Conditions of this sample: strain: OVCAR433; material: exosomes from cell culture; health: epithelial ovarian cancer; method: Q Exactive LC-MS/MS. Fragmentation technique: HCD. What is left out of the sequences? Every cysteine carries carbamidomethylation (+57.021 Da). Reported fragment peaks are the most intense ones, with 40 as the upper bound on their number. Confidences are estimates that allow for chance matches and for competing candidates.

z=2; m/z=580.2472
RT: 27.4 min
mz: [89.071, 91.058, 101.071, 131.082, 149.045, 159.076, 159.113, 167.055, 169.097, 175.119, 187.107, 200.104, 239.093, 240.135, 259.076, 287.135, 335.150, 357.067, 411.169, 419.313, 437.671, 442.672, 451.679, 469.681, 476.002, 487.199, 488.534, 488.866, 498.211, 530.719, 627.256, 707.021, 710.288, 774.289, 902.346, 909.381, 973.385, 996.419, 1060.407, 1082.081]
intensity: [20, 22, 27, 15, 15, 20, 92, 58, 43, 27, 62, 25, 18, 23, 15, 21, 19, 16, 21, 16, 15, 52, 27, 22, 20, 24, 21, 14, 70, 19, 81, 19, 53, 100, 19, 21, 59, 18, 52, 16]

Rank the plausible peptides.
VSAQM(ox)EYCR
Conf.: 0.99

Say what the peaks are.
immonium Q (101.071); internal SA-28 (131.082); internal SA (159.076); a2 (159.113); b2-18 (169.097); y1 (175.119); b2 (187.107); internal AQ (200.104); b3-18 (240.135); internal SAQ (287.135); y2 (335.150); y6-18^2 (442.672); y6^2 (451.679); y7^2 (487.199); y3 (498.211); y8^2 (530.719); y4 (627.256); y5-64 (710.288); y5 (774.289); y6 (902.346); y7 (973.385); y8-64 (996.419); y8 (1060.407)

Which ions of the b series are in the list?
b2.